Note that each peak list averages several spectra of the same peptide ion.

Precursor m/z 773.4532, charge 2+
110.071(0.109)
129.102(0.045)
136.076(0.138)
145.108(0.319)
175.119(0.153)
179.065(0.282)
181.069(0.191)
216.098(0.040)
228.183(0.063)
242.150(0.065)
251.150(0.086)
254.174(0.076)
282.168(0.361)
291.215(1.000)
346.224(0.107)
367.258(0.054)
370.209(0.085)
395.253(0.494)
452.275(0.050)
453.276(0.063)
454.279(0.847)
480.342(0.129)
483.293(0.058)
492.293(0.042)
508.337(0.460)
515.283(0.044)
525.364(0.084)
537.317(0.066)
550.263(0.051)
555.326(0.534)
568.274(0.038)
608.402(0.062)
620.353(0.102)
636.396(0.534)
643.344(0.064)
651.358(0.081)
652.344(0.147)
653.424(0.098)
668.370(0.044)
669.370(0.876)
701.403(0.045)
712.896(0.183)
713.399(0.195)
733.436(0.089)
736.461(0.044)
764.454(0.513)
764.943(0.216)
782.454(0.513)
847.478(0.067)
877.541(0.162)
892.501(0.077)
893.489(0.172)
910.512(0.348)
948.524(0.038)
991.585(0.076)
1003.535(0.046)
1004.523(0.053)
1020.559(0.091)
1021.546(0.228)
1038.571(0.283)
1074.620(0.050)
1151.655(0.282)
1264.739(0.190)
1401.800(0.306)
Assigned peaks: {"291.215": "y1", "669.370": "y4", "454.279": "y2", "636.396": "b4", "555.326": "y3", "764.454": "b5", "782.454": "y5", "395.253": "b2", "508.337": "b3", "282.168": "b1", "910.512": "y6", "145.108": "intact tag", "1038.571": "y7", "1151.655": "y8", "1021.546": "y7-NH3", "764.943": "p-NH3^2", "1264.739": "y9", "893.489": "y6-NH3", "877.541": "b6", "652.344": "y4-NH3", "136.076": "imm(Y)", "480.342": "a3", "110.071": "imm(H)", "1020.559": "y7-H2O", "370.209": "internal-LQQ", "651.358": "y4-H2O", "892.501": "y6-H2O", "254.174": "a1", "991.585": "b7", "537.317": "y3-H2O", "242.150": "internal-LQ", "608.402": "a4", "483.293": "internal-LLQQ", "367.258": "a2", "1074.620": "b8-H2O", "736.461": "a5", "216.098": "internal-NT"}
Leading candidate: (itraq4)-HLLQQINTYK(itraq4)
Confidence in the match: high, 99%
Modifications: an iTRAQ 4-plex tag on the N-terminus and an iTRAQ 4-plex tag on K10 | Elemental formula: C65[13C]6H116N18[15N]2O18 | Intensity explained: 79% | Bond coverage: 9 of 9 | Stretches of unproven order: none

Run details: The sample was prepared from Plasmodium falciparum. Fragmentation was done with HCD.